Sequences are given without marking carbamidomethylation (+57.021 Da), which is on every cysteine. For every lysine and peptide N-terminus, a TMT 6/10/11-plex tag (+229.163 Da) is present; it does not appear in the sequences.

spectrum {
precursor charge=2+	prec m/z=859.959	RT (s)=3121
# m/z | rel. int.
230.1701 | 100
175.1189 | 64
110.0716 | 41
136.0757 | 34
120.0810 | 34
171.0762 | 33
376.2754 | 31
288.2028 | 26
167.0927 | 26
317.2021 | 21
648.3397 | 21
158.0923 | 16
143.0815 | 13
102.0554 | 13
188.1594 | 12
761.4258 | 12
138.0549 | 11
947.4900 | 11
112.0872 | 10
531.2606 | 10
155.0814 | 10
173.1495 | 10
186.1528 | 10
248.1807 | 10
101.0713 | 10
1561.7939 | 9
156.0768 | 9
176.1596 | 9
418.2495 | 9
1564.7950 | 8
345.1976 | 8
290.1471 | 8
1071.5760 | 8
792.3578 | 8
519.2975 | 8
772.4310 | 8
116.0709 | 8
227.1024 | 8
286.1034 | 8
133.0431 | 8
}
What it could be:
1. STTELGENLQELR [99%]
Formula: C69[13C]4H124N19[15N]O27
Matched intensity: 47%
Precursor neutral mass: 1717.903 Da
Order not shown by the fragments: G6-E7, N8-E11
Identified fragments:
ion	m/z
y1	175.1189
y2	288.2028
y6	772.4310
y9	1071.5760
b1	317.2021
b2	418.2495
b3	519.2975
b4	648.3397
b5	761.4258
b7	947.4900
y1-NH3	158.0923
imm. Q	101.0713
imm. E	102.0554
imm. R-NH3	112.0872
cleaved tag	230.1701

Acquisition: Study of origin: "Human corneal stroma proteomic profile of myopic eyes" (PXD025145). The sample material stems from Homo sapiens. Recorded for this sample: run type: fraction series; material: corneal stroma tissue (surgical lenticule); clinical group: myopia; tmt channels: low myopia (3 pools) and high myopia (3 pools); fraction: fraction 2. Cleavage enzyme: trypsin. How were the spectra acquired? On Q Exactive, using HCD.